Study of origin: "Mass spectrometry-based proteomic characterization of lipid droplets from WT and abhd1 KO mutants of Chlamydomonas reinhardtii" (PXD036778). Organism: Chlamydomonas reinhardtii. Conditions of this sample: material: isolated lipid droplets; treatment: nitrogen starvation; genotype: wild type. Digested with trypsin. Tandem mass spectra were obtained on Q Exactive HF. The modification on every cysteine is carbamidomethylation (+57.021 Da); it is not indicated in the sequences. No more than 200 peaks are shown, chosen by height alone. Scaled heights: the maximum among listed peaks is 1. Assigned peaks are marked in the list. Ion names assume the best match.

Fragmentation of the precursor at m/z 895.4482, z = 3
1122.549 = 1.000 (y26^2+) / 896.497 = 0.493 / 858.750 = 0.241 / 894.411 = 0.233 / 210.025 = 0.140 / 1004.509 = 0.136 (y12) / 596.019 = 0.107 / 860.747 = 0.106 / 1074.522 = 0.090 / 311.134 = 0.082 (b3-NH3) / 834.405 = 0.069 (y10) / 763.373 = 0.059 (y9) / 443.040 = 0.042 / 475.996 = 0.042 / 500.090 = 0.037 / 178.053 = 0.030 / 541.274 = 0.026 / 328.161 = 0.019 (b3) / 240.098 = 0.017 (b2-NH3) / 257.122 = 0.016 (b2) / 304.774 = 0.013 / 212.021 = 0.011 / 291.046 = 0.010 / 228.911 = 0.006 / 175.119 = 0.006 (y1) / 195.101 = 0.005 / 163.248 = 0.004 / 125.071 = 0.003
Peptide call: QQALPSQAGAATGANKADGLASGSGATGAR
Conf.: 0.60